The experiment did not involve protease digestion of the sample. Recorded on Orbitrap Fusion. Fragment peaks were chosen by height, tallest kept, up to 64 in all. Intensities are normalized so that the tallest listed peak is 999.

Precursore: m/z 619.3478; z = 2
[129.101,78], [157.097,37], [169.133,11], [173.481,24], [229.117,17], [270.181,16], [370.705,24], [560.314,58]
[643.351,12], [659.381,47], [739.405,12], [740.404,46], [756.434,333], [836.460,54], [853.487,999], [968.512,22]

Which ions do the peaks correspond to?
ion	m/z
a2	129.101
b2	157.097
internal LD	229.117
b3	270.181
y5	560.314
y6	659.381
y7-NH3	739.405
y7	756.434
y8-NH3	836.460
y8	853.487
y9	968.512

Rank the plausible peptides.
GVLDPPVGNTRL
How sure: 0.99